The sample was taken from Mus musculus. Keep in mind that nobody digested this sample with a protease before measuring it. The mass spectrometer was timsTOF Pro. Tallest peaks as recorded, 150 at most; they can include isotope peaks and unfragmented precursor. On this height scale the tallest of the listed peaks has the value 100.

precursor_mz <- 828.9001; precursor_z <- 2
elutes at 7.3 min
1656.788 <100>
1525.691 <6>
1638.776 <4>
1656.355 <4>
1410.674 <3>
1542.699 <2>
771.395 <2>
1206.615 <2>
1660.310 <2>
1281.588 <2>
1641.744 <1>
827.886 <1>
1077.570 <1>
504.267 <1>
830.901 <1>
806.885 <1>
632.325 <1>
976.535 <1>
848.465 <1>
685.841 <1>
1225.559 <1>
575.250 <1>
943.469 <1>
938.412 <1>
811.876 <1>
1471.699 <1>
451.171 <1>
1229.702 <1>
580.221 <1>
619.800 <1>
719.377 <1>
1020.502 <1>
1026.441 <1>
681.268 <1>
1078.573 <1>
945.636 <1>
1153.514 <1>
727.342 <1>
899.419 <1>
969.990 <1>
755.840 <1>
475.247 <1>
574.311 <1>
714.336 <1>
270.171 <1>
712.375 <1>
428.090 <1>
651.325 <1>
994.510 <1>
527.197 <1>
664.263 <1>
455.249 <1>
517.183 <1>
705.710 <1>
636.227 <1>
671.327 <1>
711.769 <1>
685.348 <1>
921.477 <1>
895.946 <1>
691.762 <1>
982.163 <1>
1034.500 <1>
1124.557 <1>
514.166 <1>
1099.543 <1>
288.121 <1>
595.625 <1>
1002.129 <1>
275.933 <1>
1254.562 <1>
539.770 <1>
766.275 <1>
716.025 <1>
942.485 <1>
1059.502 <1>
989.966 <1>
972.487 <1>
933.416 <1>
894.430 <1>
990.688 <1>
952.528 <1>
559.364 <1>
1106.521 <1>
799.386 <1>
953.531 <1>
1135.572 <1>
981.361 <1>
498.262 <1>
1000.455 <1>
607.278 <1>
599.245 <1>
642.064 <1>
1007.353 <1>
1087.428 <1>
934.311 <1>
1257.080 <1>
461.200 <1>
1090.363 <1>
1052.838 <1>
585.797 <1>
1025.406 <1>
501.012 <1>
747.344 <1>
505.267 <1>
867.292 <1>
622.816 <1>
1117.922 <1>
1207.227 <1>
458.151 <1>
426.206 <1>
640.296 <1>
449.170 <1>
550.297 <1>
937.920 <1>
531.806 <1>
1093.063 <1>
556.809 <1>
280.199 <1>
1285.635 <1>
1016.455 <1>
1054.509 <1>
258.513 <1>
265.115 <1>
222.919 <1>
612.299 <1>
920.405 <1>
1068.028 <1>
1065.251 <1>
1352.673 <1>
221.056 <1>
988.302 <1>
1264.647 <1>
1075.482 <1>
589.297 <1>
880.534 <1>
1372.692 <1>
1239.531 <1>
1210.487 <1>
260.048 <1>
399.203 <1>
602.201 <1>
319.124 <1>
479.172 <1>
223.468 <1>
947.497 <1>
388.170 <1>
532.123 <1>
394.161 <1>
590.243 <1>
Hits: {"DATYETKESKKEDL": 0.90}
Formula: C70H113N17O29
Calculated mass: 1655.7890 Da
Error: -2.0 ppm
Cleavages seen: 9 of 13
Neutral mass: 1655.786 Da
Stretches of unproven order: A2-T3, K7-E8, S9-K10, K11-E12
Assignments: 288.121 is b3; 461.200 is b8-17^2+; 504.267 is y4; 505.267 is y4 13C; 580.221 is b5; 632.325 is b11-18^2+; 681.268 is b6; 685.348 is y11^2+; 719.377 is y6; 727.342 is y12-17^2+; 771.395 is y13^2+; 920.405 is b8-18; 938.412 is b8; 976.535 is y8; 1077.570 is y9; 1078.573 is y9 13C; 1153.514 is b10; 1206.615 is y10; 1352.673 is y11-17; 1410.674 is b12; 1525.691 is b13; 1656.788 is parent